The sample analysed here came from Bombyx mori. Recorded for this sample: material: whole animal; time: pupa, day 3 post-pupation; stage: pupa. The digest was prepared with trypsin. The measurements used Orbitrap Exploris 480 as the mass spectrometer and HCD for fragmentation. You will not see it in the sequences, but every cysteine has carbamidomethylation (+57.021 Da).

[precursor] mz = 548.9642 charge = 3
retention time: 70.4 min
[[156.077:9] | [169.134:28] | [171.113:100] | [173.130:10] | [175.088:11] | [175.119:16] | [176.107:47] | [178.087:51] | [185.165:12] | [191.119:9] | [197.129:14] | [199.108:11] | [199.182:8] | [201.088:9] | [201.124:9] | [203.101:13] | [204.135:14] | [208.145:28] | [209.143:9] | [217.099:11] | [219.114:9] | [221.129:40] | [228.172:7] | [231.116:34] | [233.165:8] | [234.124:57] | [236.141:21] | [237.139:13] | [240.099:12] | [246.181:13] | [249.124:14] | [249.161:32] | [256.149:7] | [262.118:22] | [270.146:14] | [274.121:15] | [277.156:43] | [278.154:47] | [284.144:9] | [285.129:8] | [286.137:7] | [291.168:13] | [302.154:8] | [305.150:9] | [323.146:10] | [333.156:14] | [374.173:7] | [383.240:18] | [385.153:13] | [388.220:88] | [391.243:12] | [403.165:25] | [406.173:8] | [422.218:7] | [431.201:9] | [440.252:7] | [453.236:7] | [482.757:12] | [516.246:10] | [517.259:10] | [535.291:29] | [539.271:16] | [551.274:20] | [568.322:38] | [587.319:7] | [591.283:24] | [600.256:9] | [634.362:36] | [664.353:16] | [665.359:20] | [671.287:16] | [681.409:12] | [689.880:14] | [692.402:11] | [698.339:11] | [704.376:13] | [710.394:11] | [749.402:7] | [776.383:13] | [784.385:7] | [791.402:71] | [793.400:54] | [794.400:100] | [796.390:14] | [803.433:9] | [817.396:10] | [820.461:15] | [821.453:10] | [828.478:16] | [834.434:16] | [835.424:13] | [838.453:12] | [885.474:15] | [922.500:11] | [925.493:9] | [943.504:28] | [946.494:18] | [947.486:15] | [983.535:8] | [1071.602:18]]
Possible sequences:
1. FTEPVKDFLGQHVK: near certain
Modifications: none; Elemental formula: C77H117N19O21; Share of listed intensity explained: 17%; Bonds covered: 11 of 13; Source protein: Isoleucine--tRNA ligase, cytoplasmic (A0A8R2ANA7); Species: Bombyx mori; Residues whose order the peaks leave open: P4-V5, V13-K14
Assigned peaks: {"221.129": "a(2)", "228.172": "y(2)-H2O", "231.116": "b(2)-H2O", "246.181": "y(2)", "249.124": "b(2)", "256.149": "y(4)²⁺", "383.240": "y(3)", "568.322": "y(5)", "634.362": "y(11)²⁺", "681.409": "y(6)", "689.880": "y(12)-H2O²⁺", "749.402": "y(13)²⁺", "817.396": "b(7)", "828.478": "y(7)", "925.493": "y(8)-H2O", "943.504": "y(8)", "1071.602": "y(9)"}